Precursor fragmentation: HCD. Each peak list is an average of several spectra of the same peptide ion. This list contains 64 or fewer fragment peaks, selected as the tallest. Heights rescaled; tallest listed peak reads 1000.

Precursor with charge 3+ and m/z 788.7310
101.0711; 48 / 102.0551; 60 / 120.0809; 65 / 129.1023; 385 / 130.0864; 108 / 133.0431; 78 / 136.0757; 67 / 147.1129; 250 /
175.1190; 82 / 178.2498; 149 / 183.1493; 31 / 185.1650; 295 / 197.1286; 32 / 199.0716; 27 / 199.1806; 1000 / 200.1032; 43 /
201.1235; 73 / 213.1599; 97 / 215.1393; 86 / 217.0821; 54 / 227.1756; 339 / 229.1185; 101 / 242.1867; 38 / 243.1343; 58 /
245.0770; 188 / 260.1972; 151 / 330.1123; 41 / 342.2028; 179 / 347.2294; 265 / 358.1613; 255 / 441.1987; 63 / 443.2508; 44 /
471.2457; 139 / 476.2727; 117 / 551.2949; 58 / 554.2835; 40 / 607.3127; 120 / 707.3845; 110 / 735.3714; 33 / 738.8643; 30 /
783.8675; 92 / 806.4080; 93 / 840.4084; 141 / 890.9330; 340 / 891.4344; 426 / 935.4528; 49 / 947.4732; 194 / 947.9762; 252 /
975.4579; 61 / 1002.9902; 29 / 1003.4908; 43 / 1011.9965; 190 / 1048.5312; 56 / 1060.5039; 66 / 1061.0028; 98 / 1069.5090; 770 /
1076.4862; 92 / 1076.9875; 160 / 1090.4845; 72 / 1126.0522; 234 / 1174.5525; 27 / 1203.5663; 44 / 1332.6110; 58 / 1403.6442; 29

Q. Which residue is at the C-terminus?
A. It is lysine (K).

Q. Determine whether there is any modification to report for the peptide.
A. Yes. Modification(s): carbamidomethylation on C8.

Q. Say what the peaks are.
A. 147.1129 (y(1) +K), 260.1972 (y(2) +L), 347.2294 (y(3) +S), 476.2727 (y(4) +E), 607.3127 (y(5) +M), 735.3714 (y(6) +Q), 806.4080 (y(7) +A), 935.4528 (y(8) +E), 1048.5312 (y(9) +L), 783.8675 (y(13)++), 840.4084 (y(14)++ +L), 890.9330 (y(15)++ +T), 947.4732 (y(16)++ +L), 1011.9965 (y(17)++ +E), 1069.5090 (y(18)++ +D), 1126.0522 (y(19)++ +L), 227.1756 (b(2) +IL), 342.2028 (b(3) +D), 471.2457 (b(4) +E), 129.1023 (y(1)-H2O), 130.0864 (y(1)-NH3), 242.1867 (y(2)-H2O), 1002.9902 (y(17)-H2O++), 1003.4908 (y(17)-NH3++), 1060.5039 (y(18)-H2O++), 1061.0028 (y(18)-NH3++), 199.1806 (a(2)), 443.2508 (a(4)), 197.1286 (int. LT-H2O), 199.0716 (int. ES-H2O), 200.1032 (int. AQ), 201.1235 (int. SL), 215.1393 (int. LT), 217.0821 (int. ES), 229.1185 (int. LD), 243.1343 (int. EL), 245.0770 (int. DE), 358.1613 (int. LDE), 101.0711 (Imm-Q), 102.0551 (Imm-E), 133.0431 (Imm-C(cam)), 891.4344 (y(15)++ 13C), 947.9762 (y(16)++ 13C)

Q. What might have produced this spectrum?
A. ILDELTLC(+57.02)RSDLEAQMESLK - very strong, 99%

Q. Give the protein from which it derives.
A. Keratin, type I cuticular Ha3-II (KRT33B, Q14525), residues 165 to 184.

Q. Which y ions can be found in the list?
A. y1, y2, y3, y4, y5, y6, y7, y8, y9, y13, y14, y15, y16, y17, y18 and y19.

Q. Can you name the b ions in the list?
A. b2, b3 and b4.

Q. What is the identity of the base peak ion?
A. m/z 199.1806, ion a(2), the first 2 residues (IL), charge 1+, minus CO.